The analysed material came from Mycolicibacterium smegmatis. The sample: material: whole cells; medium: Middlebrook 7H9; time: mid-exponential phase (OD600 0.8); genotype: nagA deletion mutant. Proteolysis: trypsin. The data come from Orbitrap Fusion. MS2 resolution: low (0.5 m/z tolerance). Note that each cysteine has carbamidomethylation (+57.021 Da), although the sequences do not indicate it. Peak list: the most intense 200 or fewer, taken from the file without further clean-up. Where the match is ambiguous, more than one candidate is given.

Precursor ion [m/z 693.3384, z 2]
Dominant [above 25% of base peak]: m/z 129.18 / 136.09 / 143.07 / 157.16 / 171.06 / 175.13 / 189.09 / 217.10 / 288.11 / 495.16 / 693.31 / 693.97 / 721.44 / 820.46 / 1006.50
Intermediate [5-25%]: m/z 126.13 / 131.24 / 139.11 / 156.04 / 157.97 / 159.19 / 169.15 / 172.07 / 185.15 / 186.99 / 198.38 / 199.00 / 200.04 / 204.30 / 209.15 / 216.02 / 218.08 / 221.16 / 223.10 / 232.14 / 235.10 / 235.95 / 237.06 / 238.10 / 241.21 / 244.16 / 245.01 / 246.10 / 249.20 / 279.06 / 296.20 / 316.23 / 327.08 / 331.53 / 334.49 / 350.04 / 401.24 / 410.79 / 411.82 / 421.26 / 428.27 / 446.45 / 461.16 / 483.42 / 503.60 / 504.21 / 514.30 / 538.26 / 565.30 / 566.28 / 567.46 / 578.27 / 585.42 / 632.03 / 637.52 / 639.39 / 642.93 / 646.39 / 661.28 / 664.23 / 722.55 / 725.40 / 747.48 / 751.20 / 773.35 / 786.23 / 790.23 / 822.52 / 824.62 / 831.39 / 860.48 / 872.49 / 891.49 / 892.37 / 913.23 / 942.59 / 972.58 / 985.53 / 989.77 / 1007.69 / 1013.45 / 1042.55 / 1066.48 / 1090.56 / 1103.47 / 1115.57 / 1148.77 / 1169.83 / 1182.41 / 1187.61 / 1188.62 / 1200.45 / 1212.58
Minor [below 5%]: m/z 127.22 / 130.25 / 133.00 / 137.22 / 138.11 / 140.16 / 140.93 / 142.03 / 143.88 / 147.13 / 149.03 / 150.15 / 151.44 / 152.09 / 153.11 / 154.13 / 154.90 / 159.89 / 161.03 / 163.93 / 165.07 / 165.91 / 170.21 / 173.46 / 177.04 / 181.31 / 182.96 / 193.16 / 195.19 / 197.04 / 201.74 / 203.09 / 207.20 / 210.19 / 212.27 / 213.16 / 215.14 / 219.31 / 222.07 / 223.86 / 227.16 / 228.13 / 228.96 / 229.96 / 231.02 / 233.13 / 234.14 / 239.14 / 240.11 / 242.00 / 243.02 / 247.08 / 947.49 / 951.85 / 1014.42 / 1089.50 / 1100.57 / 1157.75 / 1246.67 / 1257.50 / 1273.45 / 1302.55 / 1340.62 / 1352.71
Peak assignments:
y1	175.13
y4	565.30
y6	721.44
y7	820.46
y7++	410.79
y8	891.49
y8++	446.45
y9	1006.50
y10++	585.42
b2	217.10
b4	495.16
y1-H2O	157.16
y5-H2O	646.39
b2-H2O	199.00
a2	189.09
a5	538.26
imm. Y	136.09
y6 M+1	722.55
y9 M+1	1007.69
Assignment: SEYDAVGVKFDR (99%)
PTMs: none; Formula: C61H92N16O21; Error: -0.0 ppm; Share of listed intensity explained: 30%; Measured neutral mass: 1384.662 Da